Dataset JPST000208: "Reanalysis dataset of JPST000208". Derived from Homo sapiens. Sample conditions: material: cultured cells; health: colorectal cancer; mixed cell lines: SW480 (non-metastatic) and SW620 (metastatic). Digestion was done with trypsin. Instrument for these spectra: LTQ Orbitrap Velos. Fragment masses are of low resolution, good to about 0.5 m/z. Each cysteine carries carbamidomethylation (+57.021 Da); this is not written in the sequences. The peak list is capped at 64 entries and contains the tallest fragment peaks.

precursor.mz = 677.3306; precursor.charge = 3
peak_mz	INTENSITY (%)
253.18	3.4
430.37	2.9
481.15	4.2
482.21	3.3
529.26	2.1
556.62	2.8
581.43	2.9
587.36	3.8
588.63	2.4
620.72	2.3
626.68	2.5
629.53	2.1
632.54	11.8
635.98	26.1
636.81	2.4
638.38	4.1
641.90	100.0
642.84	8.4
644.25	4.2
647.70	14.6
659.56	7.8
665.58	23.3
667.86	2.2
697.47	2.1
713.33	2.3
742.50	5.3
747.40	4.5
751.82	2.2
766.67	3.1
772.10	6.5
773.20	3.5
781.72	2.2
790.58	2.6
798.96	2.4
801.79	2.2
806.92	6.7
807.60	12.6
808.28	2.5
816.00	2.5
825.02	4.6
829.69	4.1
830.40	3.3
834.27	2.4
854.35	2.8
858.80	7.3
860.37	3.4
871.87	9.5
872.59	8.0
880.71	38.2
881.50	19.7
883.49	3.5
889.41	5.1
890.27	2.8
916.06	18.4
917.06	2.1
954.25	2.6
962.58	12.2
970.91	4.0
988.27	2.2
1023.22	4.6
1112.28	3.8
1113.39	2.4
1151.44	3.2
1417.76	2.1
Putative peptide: QANGGAYQKPTKQEEFYA (firm, 99%)
PTMs: none
Precursor error: +7.8 ppm
Intensity explained: 43%
Protein: Syndecan-1 (SDC1, P18827)
Residues: 293-310
Organism: Homo sapiens
Residues whose order the peaks leave open: Q1-A2, N3-G4, G5-A6, Y7-Q8, K9-E14
Annotation:
253.18 y2
481.15 b6-18
529.26 y4
620.72 y10^2+
641.90 b17-18^3+
644.25 b7-18
647.70 b17^3+
766.67 y12^2+
816.00 b15^2+
830.40 y14^2+
880.71 b16-18^2+
889.41 b16^2+
916.06 y16^2+
970.91 b17^2+